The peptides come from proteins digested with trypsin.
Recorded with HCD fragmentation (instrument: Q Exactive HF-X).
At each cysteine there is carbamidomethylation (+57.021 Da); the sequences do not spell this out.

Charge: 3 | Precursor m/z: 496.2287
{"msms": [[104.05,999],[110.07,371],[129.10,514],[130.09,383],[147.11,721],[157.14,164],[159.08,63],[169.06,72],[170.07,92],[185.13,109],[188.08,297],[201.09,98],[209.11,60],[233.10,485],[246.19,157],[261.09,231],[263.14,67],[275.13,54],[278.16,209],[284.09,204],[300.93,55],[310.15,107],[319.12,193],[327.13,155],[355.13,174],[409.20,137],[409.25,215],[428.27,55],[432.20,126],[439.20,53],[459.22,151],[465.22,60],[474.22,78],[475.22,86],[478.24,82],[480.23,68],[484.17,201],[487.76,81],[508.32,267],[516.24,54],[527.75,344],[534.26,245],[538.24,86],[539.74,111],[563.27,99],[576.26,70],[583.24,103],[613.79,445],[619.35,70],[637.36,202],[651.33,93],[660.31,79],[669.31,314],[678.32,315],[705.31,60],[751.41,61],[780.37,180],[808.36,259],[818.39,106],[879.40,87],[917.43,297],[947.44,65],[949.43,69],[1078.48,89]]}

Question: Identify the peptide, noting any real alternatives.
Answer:
1. METAHHEIEMMK (0.99)

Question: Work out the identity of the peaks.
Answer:
immonium M: 104.05
immonium H: 110.07
y1-H2O: 129.10
y1-NH3: 130.09
y1: 147.11
int AH: 209.11
a2: 233.10
b2: 261.09
int HH: 275.13
y2: 278.16
int TAH: 310.15
y3: 409.20
int ETAH: 439.20
y7²⁺: 459.22
b8²⁺: 475.22
y8²⁺: 527.75
y4: 538.24
b9²⁺: 539.74
y9²⁺: 563.27
y10²⁺: 613.79
y5: 651.33
y11-H2O²⁺: 669.31
y11²⁺: 678.32
y6: 780.37
y7: 917.43
b8: 949.43
b9: 1078.48

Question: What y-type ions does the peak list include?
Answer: y1, y2, y3, y4, y5, y6, y7, y8, y9, y10 and y11.

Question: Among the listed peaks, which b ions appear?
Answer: b2, b8 and b9.